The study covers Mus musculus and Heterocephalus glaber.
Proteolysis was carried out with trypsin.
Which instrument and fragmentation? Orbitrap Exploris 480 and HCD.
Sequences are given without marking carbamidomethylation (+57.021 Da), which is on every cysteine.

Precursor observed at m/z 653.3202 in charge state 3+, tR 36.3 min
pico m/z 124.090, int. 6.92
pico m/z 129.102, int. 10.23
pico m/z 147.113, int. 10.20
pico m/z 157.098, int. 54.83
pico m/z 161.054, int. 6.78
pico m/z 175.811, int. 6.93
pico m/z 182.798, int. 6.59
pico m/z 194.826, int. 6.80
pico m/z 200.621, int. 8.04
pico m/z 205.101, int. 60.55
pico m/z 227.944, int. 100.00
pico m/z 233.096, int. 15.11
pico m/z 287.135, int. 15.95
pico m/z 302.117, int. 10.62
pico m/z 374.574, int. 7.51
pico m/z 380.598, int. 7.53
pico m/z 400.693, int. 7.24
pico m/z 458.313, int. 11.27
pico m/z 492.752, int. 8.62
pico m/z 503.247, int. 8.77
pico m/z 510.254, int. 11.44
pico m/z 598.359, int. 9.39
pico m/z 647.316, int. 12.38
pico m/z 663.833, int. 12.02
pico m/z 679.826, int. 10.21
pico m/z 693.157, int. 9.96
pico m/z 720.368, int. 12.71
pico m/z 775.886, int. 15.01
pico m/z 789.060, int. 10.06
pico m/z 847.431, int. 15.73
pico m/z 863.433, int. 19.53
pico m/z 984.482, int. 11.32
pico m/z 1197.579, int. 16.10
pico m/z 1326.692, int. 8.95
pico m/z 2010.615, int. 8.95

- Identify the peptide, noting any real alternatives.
    TMSAQIEGGVHSLHSFEK, confident

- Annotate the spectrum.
  205.101 [a2] | 157.098 [int. GV] | 863.433 [y16^2] | 287.135 [int. SAQ] | 847.431 [y7] | 233.096 [b2] | 775.886 [y14-NH3^2] | 720.368 [y13^2] | 647.316 [y5] | 663.833 [y12^2] | 510.254 [y4] | 984.482 [y8] | 302.117 [b3-H2O] | 129.102 [y1-H2O] | 147.113 [y1] | 492.752 [y8^2]

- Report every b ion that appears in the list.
  b2.